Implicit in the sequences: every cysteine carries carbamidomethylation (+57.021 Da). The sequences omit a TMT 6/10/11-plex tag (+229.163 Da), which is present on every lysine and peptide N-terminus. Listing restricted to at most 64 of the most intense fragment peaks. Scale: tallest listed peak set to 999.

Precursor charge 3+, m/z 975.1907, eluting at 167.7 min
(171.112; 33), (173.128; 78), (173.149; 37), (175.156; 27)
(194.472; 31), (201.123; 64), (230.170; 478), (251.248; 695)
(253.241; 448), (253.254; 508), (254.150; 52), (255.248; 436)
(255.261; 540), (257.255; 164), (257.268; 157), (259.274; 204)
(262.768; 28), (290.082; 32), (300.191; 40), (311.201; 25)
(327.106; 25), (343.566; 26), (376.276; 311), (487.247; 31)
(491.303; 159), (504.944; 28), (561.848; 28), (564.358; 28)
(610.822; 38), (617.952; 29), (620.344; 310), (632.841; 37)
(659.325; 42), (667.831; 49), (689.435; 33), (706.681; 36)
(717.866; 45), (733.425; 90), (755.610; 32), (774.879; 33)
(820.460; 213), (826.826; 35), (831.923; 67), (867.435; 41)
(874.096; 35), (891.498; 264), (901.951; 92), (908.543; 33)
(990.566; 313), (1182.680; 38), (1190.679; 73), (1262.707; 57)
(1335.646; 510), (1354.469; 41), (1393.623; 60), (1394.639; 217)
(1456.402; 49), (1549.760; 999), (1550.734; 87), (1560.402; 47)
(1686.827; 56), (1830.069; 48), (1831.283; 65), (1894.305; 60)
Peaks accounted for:
cleaved tag: 230.170
internal SIV: 300.191
y1: 376.276
y2: 491.303
b6^2: 610.822
y3: 620.344
b7-18^2: 659.325
b8^2: 717.866
y4: 733.425
y5: 820.460
b10^2: 831.923
b11^2: 867.435
y6: 891.498
b12-18^2: 901.951
y7: 990.566
y9: 1190.679
b7: 1335.646
b9: 1549.760
Top hit: TKECENDVDIASIVASIEDK
Posterior probability: 99%
Other contenders: none close
Formula: C116[13C]12H214N27[15N]3O44S | Calculated monoisotopic mass: 2922.5465 Da | Precursor error: +1.3 ppm | Share of listed intensity explained: 45% | Bond coverage: 13 of 19 | Neutral mass: 2922.550 Da

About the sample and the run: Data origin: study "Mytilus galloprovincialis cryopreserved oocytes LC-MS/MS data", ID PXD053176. Sample origin: Mytilus galloprovincialis. Conditions of this sample: material: oocytes; multiplexed conditions: seawater control, DMSO 1.5 M, ethylene glycol 1.5 M, each cryoprotectant with flash freezing or monitored slow freezing; fraction: 6. The enzyme used for digestion was trypsin. Tandem mass spectra were obtained on LTQ Orbitrap Elite.